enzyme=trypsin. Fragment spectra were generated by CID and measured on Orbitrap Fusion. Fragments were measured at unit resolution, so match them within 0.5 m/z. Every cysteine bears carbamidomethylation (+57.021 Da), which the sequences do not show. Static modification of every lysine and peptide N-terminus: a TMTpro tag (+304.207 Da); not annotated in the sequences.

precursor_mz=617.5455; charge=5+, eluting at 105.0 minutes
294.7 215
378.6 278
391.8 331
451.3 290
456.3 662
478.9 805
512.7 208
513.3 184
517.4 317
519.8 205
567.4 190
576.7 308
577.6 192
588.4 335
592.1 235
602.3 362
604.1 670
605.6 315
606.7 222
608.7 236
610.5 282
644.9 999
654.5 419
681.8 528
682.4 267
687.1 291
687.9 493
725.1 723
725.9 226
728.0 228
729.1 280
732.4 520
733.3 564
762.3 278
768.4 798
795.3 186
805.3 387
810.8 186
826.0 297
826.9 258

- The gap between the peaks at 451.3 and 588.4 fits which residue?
  The distance between the peaks is 137.1, which fits the residue mass of histidine (H), 137.1.

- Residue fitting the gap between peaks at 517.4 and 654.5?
  Measured gap 137.1 versus residue mass 137.1: a match to histidine (H).

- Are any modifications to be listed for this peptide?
  None to report.

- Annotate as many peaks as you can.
  m/z 451.3: y1
m/z 588.4: y2
m/z 294.7: y2^2
m/z 567.4: y4^2
m/z 644.9: y11^3
m/z 725.1: y13^3
m/z 517.4: b2
m/z 654.5: b3
m/z 391.8: b4^2
m/z 456.3: b5^2
m/z 576.7: b7^2
m/z 605.6: b8^2
m/z 687.1: b9^2
m/z 826.0: b11^2
m/z 795.3: b15^3
m/z 768.4: b10^2 or y14^3

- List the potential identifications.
  VLHQELQGYYDNADKLHK (99%)

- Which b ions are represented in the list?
  b2, b3, b4, b5, b7, b8, b9, b11 and b15.

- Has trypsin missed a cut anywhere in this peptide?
  Yes; the enzyme missed 1, after K15.

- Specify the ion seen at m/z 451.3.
  The m/z 451.3 peak is y1, meaning the last residue (K), charge 1+.